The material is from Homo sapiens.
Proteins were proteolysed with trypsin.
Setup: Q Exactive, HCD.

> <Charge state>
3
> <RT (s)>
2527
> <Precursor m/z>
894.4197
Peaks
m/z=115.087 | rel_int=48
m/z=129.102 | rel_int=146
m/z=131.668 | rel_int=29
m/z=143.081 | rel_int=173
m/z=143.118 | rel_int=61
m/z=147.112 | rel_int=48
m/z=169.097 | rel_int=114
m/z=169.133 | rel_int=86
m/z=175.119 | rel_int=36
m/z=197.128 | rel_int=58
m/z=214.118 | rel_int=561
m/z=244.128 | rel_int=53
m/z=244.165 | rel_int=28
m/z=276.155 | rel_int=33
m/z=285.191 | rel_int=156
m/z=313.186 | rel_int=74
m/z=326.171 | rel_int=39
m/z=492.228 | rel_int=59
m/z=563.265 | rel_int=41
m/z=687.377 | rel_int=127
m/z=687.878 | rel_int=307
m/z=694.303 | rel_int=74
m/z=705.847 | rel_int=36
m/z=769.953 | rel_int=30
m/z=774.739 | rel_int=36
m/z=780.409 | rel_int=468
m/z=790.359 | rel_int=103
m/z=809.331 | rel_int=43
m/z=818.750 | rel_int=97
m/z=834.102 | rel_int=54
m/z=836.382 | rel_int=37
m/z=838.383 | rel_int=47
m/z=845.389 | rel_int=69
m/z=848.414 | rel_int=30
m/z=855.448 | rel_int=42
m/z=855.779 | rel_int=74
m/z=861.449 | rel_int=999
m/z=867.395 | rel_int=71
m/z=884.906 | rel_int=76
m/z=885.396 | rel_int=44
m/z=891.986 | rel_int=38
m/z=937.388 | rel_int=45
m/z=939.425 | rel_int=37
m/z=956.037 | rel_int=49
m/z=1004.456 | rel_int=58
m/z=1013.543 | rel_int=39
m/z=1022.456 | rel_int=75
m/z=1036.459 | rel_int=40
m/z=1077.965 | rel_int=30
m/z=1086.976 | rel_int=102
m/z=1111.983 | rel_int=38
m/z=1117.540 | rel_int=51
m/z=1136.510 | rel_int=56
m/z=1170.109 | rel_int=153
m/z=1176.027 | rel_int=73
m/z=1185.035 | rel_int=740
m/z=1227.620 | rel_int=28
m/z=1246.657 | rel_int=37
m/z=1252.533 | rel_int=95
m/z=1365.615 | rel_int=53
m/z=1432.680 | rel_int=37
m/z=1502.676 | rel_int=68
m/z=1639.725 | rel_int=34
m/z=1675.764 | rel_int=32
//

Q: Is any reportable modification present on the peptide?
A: Yes. Mods: deamidation on N18.

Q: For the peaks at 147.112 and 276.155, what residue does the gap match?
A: Spacing 129.043 -> glutamate (E), residue mass 129.043.

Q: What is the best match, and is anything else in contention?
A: AAAVPVEFQEHHLSEVQN[+0.9840]MASEEK (0.95)

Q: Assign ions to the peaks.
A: 115.087 is a2, 129.102 is y1-18, 143.081 is b2, 147.112 is y1, 214.118 is b3, 276.155 is y2, 285.191 is a4, 313.186 is b4, 326.171 is int. PVE, 492.228 is y4, 563.265 is y5, 694.303 is y6, 809.331 is y7, 937.388 is y8, 1022.456 is y17^2, 1036.459 is y9, 1077.965 is y18-18^2, 1086.976 is y18^2, 1136.510 is y19^2, 1176.027 is y20-18^2, 1185.035 is y20^2, 1252.533 is y11, 1365.615 is y12, 1502.676 is y13, 1639.725 is y14